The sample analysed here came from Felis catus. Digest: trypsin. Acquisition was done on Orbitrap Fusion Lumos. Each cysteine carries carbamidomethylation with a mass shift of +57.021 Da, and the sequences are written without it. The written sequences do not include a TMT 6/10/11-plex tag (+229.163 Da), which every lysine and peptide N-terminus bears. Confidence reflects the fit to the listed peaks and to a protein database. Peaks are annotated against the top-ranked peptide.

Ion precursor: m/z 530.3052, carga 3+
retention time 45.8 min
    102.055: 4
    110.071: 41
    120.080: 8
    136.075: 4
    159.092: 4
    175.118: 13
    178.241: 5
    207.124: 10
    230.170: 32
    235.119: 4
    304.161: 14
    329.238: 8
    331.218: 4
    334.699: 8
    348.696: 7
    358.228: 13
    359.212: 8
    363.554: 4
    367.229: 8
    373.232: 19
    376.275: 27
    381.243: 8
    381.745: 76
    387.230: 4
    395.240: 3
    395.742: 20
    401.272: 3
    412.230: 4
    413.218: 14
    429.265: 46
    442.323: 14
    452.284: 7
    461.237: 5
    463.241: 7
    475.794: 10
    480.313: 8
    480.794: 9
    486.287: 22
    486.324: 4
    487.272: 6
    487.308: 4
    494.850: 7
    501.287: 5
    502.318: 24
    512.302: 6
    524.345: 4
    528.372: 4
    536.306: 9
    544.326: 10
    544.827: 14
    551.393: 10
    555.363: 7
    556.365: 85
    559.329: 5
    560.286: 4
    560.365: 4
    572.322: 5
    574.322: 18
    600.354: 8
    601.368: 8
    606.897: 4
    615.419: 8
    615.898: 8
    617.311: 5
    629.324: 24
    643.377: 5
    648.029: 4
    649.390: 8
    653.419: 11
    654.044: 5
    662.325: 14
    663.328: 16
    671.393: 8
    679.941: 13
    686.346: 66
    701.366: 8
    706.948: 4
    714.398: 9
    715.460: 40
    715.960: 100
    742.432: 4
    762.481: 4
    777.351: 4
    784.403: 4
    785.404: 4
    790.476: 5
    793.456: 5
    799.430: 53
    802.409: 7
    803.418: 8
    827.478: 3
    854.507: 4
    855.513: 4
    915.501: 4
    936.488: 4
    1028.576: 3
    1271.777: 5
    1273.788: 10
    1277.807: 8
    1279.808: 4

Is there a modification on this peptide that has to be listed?
No.

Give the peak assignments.
175.118  y1
304.161  y2
629.324  y5
686.346  y6
799.430  y7
936.488  y8
329.238  b1
442.323  b2
556.365  b3
653.419  b4
790.476  b5
395.742  b5^2
452.284  b6^2
480.794  b7^2
643.377  b10^2
387.230  b5-NH3^2
528.372  a3
762.481  a5
102.055  immonium E
110.071  immonium H
230.170  cleaved tag

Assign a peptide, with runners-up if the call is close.
VLNPHLGPVEER
Posterior probability: 99%

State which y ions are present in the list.
y1, y2, y5, y6, y7 and y8.

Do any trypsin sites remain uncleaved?
No site was missed.

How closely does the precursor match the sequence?
The computed m/z is 530.3051; the error is therefore +0.1 ppm.

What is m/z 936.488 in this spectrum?
What appears at m/z 936.488 is y8, namely the last 8 residues (HLGPVEER), charge 1+.